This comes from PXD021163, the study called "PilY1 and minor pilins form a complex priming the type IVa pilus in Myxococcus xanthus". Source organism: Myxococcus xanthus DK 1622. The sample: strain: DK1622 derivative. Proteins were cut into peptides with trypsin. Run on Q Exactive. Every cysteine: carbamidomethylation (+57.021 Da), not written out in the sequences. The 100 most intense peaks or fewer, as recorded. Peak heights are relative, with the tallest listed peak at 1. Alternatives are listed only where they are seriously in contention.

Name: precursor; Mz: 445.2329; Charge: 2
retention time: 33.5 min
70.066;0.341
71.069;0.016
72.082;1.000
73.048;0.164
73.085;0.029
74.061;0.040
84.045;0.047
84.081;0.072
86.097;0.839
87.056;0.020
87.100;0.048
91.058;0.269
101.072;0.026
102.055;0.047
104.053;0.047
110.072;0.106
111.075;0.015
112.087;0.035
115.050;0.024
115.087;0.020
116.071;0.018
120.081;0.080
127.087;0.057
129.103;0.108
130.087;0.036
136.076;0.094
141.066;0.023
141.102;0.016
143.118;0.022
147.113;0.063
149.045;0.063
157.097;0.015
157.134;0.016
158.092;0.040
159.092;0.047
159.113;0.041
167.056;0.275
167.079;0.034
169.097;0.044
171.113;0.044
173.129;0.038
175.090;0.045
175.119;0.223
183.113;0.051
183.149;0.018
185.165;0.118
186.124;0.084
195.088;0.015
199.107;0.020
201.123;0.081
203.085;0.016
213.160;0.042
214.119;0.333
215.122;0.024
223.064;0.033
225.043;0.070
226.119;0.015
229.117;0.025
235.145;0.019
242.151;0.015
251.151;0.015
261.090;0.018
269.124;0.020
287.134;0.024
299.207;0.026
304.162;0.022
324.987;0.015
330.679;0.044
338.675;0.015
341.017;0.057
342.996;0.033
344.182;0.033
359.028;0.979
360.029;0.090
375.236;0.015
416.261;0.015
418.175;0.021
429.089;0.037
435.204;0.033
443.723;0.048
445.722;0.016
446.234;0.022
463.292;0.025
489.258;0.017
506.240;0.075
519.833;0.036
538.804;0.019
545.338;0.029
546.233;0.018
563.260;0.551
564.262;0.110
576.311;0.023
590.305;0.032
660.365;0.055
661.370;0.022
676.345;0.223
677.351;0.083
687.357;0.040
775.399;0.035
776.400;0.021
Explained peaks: 175.119 is y1 +R; 304.162 is y2 +E; 435.204 is y3 +M; 506.240 is y4 +A; 563.260 is y5 +G; 676.345 is y6 +L; 338.675 is y6²⁺; 115.050 is b2 +GG; 214.119 is b3 +V; 158.092 is y1-NH3; 287.134 is y2-NH3; 418.175 is y3-NH3; 546.233 is y5-NH3; 87.056 is a2; 186.124 is a3; 129.103 is int(GV-CO); 143.118 is int(LG-CO); 157.097 is int(GV); 171.113 is int(LG); 175.090 is int(AM-CO); 185.165 is int(VL-CO); 203.085 is int(AM); 213.160 is int(VL); 242.151 is int(LGA); 261.090 is int(ME); 72.082 is immonium V; 84.045 is immonium E-H2O; 86.097 is immonium L/I; 102.055 is immonium E; 104.053 is immonium M; 112.087 is immonium R-NH3; 73.085 is immonium V isotope; 87.100 is immonium L/I isotope; 215.122 is b3 isotope; 564.262 is y5 isotope; 677.351 is y6 isotope
Top hit: GGVLGAMER, 99%
Modified residues: none | Precursor error: +2.8 ppm | Intensity explained: 52% | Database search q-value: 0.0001 | Protein: Fused isobutyryl-CoA mutase (icmF, Q1DA41) | Location: 1028-1036 | Observed mass: 888.451 Da | Stretches of unproven order: none